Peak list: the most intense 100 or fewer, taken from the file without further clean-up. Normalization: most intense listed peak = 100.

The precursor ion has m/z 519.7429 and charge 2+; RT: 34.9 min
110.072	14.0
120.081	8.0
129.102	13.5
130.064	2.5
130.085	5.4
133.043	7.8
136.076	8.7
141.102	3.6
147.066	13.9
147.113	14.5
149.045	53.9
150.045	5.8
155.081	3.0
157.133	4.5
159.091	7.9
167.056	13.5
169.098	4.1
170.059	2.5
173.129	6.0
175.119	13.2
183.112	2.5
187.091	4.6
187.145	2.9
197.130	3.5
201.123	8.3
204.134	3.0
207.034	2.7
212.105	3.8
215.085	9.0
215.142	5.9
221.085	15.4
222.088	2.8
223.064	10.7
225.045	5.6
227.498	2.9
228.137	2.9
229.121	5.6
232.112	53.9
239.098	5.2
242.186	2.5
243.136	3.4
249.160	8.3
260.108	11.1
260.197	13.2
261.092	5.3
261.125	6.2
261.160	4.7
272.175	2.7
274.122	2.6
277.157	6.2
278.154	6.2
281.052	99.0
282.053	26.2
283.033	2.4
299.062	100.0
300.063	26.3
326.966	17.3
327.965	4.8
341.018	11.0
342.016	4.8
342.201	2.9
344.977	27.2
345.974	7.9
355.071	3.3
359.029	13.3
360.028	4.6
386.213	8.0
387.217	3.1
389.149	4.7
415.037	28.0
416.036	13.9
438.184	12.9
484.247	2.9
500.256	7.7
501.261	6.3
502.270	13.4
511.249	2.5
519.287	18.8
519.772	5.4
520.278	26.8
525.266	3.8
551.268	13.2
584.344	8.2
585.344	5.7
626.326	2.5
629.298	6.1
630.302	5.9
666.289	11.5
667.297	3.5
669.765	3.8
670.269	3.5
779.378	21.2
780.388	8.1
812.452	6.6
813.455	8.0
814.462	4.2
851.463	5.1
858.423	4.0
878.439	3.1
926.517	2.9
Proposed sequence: C[+57.0215]VIDIC[+57.0215]MK (confidence 99%)
Modified residues: carbamidomethylation on C1 and carbamidomethylation on C6 | Molecular formula: C42H75N11O13S3 | Share of listed intensity explained: 18% | Protein: Eukaryotic translation initiation factor 3 subunit D (EIF3D, Q3T122) | Precursor neutral mass: 1037.471 Da | Residues the ladder does not order: none
Marked peaks:
- 147.113: y1
- 278.154: y2
- 438.184: y3
- 551.268: y4
- 666.289: y5
- 779.378: y6
- 878.439: y7
- 260.108: b2
- 129.102: y1-H2O
- 130.085: y1-NH3
- 261.125: y2-NH3
- 133.043: a1
- 232.112: a2
- 667.297: y5 isotope
- 780.388: y6 isotope

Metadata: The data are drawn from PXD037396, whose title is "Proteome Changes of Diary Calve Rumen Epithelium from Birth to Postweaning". The sample was prepared from Bos taurus. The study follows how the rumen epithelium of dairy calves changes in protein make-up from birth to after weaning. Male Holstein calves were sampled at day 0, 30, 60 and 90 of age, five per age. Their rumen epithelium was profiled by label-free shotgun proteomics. Sample conditions: strain: Holstein; material: rumen epithelium. Digestion was done with trypsin. Fragmentation: HCD; instrument: Q Exactive HF.